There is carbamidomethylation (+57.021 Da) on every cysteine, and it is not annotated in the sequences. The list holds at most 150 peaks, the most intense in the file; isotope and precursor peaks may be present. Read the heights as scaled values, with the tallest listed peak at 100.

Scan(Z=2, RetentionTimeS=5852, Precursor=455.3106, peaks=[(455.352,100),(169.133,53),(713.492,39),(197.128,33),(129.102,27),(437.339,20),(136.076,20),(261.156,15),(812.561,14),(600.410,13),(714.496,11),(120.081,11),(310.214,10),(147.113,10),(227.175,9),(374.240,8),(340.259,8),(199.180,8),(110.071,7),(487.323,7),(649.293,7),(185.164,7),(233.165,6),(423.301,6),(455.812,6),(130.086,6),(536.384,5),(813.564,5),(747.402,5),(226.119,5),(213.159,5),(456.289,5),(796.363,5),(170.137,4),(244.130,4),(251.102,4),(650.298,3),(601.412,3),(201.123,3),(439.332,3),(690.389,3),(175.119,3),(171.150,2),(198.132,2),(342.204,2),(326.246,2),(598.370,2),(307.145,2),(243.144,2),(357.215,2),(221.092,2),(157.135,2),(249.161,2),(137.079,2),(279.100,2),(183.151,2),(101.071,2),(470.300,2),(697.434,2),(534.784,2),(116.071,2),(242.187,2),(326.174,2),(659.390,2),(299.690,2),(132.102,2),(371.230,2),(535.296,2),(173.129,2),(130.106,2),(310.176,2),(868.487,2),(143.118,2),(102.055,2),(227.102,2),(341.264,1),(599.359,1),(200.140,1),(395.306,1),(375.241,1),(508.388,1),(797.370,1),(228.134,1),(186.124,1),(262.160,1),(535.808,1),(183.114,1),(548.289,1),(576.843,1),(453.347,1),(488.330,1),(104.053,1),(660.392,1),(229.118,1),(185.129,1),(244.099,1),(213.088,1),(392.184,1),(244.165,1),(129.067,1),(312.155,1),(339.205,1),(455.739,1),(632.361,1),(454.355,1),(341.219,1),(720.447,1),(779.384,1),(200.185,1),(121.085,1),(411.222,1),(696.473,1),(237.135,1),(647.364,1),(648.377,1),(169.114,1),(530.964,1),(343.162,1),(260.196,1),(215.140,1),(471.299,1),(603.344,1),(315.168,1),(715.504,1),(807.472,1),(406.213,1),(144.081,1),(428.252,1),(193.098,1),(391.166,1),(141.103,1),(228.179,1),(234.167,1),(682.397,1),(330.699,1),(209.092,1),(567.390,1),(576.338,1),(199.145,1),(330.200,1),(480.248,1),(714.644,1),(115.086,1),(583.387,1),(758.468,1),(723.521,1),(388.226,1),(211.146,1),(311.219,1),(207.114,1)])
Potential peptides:
- PVILLLNK - 95%
PTMs: none
Molecular formula: C44H80N10O10
Mass error: +0.8 ppm
Matched intensity: 51%
Cleavages seen: 7 of 7
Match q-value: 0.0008
Observed mass: 908.607 Da
Residues the ladder does not order: none
Fragment matches:
y1-H2O	129.102
y1-NH3	130.086
y1-H2O isotope	130.106
y1	147.113
a2	169.133
a2 isotope	170.137
internal-VI-CO	185.164
b2	197.128
b2 isotope	198.132
internal-IL-CO	199.180
internal-LN-CO	200.140
internal-IL-CO isotope	200.185
internal-VI	213.159
internal-IL	227.175
internal-LN	228.134
internal-IL isotope	228.179
y2-H2O	243.144
y2-NH3	244.130
y4++	244.165
y2	261.156
y2 isotope	262.160
b3	310.214
b3 isotope	311.219
internal-VIL	326.246
internal-ILL	340.259
internal-LLN	341.219
internal-ILL isotope	341.264
y3-NH3	357.215
y3	374.240
y3 isotope	375.241
b4	423.301
internal-ILLL	453.347
y4-NH3	470.300
y4	487.323
y4 isotope	488.330
a5	508.388
b5	536.384
y5-NH3	583.387
y5	600.410
y5 isotope	601.412
y6	713.492
y6 isotope	714.496
y6 2nd isotope	715.504
y7	812.561
y7 isotope	813.564

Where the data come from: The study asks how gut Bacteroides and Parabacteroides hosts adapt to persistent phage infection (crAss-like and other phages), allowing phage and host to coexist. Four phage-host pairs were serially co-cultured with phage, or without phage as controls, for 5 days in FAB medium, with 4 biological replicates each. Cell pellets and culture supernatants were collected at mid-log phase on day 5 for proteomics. The peptides result from digestion with trypsin. The peptide ions were fragmented by HCD; the mass spectrometer was Orbitrap Exploris 480.